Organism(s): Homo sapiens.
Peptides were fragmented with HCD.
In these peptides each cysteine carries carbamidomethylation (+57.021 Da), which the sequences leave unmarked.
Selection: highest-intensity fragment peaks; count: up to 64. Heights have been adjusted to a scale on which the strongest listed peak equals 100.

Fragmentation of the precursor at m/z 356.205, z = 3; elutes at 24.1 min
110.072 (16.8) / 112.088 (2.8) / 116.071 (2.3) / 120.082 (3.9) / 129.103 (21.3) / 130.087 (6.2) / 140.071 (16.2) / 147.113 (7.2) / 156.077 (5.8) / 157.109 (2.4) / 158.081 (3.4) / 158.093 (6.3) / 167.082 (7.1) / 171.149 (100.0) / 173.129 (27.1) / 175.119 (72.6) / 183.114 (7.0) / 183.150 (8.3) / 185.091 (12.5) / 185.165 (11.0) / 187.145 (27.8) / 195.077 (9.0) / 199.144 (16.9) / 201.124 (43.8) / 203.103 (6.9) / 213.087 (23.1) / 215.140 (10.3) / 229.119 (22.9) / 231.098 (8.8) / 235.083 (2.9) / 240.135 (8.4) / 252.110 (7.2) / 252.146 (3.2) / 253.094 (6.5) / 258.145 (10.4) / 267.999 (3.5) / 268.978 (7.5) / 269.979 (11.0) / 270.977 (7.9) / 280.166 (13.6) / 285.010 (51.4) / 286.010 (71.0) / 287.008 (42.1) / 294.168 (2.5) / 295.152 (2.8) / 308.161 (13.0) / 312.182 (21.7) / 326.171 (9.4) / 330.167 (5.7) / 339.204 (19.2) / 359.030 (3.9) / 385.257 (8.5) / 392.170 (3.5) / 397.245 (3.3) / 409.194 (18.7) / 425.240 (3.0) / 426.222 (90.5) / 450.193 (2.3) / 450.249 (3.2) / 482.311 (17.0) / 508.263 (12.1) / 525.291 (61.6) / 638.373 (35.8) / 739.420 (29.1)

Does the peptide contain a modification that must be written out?
No, nothing to report.

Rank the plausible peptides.
VVETLVNHR 0.99

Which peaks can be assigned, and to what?
110.072: immonium H
112.088: immonium R-NH3
157.109: y1-H2O
158.093: y1-NH3
171.149: a2
175.119: y1
187.145: internal TL-CO
199.144: b2
201.124: internal VE-CO
203.103: internal ET-CO
213.087: internal ET-H2O
215.140: internal TL
229.119: internal VE
231.098: internal ET
252.110: internal NH
294.168: y2-H2O
295.152: y2-NH3
312.182: y2
330.167: internal VET
409.194: y3-NH3
426.222: y3
508.263: y4-NH3
525.291: y4
638.373: y5
739.420: y6

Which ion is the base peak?
Ion a2 is the peak at m/z 171.149: the first 2 residues (VV), charge 1+, minus CO.

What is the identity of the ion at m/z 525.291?
For m/z 525.291, the assignment is y4: the last 4 residues (VNHR), charge 1+.